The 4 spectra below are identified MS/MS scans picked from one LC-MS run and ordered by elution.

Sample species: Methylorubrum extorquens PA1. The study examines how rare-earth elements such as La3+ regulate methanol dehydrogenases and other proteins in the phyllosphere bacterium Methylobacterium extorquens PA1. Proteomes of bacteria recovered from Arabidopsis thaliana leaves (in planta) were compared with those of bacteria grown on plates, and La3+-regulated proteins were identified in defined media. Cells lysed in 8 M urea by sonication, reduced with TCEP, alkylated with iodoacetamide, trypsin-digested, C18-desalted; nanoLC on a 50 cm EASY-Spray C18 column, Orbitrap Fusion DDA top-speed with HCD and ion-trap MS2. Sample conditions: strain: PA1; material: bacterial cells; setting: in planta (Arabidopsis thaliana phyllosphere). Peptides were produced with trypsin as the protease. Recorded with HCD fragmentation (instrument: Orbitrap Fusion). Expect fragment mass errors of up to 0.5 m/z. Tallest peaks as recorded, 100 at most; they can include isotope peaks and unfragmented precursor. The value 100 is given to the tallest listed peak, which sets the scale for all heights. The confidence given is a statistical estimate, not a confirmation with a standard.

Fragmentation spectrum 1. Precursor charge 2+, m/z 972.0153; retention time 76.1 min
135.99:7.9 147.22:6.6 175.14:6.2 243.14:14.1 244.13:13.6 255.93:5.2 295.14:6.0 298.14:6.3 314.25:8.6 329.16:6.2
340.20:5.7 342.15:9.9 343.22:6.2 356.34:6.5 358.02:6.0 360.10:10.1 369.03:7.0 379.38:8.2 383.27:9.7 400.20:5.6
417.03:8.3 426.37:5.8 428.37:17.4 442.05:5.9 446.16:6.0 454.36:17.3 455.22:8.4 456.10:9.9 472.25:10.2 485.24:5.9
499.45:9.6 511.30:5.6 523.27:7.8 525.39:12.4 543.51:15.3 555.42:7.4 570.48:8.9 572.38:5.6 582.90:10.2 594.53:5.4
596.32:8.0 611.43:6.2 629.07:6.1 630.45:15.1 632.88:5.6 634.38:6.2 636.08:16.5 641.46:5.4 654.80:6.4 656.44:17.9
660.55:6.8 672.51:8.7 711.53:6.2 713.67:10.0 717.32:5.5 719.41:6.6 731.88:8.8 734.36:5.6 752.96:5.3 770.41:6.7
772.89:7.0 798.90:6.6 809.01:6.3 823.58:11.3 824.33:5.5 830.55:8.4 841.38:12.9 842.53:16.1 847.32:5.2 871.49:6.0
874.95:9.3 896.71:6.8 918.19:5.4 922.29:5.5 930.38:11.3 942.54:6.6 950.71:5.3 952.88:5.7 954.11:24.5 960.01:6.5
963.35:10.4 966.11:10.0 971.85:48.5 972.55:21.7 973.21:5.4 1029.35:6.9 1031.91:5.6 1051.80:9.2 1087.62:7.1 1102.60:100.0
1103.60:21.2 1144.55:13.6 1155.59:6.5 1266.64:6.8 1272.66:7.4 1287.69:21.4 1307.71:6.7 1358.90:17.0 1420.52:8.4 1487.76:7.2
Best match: IASALEAGQPYPDALASLR
Assignment confidence: very strong, 99%
Labelled peaks: 175.14 [y1]; 343.22 [b4]; 428.37 [a5]; 630.45 [y6]; 656.44 [b7]; 823.58 [b9-H2O]; 841.38 [b9]; 842.53 [y8]; 963.35 [prec-H2O 2+]; 1102.60 [y10]; 1103.60 [y10 iso1]; 1287.69 [y12]; 1358.90 [y13]; 1487.76 [y14]

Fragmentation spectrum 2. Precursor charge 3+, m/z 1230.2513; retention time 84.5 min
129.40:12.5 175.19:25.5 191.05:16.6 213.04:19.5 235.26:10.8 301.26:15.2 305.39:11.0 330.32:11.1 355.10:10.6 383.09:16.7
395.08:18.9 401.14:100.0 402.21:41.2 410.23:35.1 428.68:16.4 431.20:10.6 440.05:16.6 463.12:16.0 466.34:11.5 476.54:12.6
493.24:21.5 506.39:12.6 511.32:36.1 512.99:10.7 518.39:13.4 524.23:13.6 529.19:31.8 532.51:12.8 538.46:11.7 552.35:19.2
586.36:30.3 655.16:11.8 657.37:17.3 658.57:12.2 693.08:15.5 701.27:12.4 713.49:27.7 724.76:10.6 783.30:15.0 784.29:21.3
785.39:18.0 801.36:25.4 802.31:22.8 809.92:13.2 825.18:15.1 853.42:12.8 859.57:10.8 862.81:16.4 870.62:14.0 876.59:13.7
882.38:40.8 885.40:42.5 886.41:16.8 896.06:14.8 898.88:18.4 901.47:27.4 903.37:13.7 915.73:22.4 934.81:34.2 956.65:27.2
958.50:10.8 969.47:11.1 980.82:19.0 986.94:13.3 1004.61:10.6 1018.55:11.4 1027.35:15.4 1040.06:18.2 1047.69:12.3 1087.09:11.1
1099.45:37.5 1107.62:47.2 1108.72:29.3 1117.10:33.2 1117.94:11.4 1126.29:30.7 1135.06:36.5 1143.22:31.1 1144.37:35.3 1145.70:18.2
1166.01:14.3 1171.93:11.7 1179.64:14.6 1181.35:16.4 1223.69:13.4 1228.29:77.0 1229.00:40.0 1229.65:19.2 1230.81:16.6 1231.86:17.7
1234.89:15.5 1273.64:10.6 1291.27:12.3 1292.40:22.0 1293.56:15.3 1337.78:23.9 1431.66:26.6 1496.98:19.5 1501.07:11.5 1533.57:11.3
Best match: (pyro)-QTNTTGNTVDYIIAPGATGADTITTNSAAGGNAGQPER
Assignment confidence: strong, 90%
Labelled peaks: 175.19 [y1]; 213.04 [b2]; 401.14 [y3]; 410.23 [b4-H2O]; 511.32 [b5-H2O or y4-H2O]; 529.19 [y4 or b5]; 586.36 [y5]; 657.37 [y6]; 783.30 [b8-H2O]; 784.29 [b8-NH3]; 801.36 [b8]; 882.38 [b9-H2O]; 885.40 [y9]; 886.41 [y9 iso1]; 956.65 [y10 or b20-H2O 2+]; 1027.35 [y11]; 1107.62 [y24 2+]; 1143.22 [y25 2+]; 1273.64 [b12-H2O]; 1337.78 [y28 2+]

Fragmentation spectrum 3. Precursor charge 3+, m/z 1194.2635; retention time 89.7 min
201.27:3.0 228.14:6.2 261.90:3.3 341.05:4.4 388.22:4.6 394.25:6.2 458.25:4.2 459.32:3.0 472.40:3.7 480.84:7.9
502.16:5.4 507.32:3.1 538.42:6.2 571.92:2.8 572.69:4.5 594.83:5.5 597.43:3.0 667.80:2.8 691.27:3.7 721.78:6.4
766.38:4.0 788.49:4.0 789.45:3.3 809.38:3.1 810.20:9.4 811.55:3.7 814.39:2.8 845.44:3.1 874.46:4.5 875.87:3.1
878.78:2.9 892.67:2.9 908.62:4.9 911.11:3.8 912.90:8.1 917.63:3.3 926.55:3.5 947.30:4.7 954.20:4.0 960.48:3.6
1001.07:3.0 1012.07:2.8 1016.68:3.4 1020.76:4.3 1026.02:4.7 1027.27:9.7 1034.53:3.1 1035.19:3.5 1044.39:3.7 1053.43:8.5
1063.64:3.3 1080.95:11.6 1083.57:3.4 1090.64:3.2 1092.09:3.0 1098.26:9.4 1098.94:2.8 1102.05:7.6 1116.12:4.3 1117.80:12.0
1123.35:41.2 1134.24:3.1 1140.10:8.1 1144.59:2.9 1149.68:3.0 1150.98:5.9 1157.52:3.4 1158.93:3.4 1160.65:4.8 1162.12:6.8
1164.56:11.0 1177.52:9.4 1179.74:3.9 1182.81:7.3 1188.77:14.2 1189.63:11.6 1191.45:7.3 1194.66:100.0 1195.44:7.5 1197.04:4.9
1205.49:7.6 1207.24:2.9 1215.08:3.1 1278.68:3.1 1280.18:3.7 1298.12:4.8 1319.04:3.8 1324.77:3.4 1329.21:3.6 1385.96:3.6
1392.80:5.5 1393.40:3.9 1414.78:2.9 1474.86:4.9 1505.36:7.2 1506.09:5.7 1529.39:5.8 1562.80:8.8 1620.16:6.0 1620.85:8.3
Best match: TIKDNPQEVFLIEGYTDAVGSDIDNLSLSDRR
Assignment confidence: strong, 90%
Labelled peaks: 458.25 [b4]; 480.84 [y8 2+]; 538.42 [y9 2+]; 594.83 [y10 2+]; 766.38 [y21 3+]; 809.38 [y15 2+]; 874.46 [b15 2+]; 917.63 [y17 2+]; 926.55 [b8]; 960.48 [y8]; 1092.09 [y20 2+]; 1123.35 [y30 3+]; 1144.59 [a10]; 1188.77 [y10]; 1189.63 [y10 iso1]; 1197.04 [b22 2+]; 1205.49 [y22 2+]; 1278.68 [y23 2+]; 1392.80 [y25 2+]; 1505.36 [y27 2+]; 1620.16 [y29 2+]

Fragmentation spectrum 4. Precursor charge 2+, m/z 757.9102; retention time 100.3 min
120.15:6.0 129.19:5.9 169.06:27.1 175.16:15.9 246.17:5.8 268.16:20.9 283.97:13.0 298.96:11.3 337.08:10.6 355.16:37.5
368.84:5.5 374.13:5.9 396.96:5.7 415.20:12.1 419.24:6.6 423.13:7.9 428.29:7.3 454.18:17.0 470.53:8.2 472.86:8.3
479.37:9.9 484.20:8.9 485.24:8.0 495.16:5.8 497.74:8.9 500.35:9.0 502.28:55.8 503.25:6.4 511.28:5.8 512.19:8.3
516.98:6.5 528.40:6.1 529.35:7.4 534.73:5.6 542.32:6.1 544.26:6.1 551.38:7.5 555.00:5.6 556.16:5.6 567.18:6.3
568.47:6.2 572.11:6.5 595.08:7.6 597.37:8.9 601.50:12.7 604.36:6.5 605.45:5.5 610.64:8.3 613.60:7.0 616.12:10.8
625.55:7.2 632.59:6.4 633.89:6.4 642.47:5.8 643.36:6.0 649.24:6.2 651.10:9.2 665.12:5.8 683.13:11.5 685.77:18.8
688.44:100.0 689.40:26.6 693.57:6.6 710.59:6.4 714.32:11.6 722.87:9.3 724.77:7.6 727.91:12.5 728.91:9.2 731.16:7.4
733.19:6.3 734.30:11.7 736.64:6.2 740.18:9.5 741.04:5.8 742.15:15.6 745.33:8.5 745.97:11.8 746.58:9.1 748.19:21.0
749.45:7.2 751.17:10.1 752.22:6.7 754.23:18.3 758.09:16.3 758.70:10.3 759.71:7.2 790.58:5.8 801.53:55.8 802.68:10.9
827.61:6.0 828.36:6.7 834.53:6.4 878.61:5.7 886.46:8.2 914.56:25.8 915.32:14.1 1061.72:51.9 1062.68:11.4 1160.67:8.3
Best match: DAPAVFLLWGAQAR
Assignment confidence: very strong, 99%
Labelled peaks: 120.15 [immonium F]; 169.06 [b2-H2O]; 175.16 [y1]; 246.17 [y2]; 283.97 [b3]; 337.08 [b4-H2O]; 355.16 [b4]; 374.13 [y3]; 428.29 [y4-NH3]; 454.18 [b5]; 484.20 [y5-H2O]; 502.28 [y5]; 503.25 [y5 iso1]; 601.50 [b6]; 688.44 [y6]; 689.40 [y6 iso1]; 714.32 [b7]; 801.53 [y7]; 802.68 [y7 iso1]; 827.61 [b8]; 914.56 [y8]; 1061.72 [y9]; 1062.68 [y9 iso1]; 1160.67 [y10]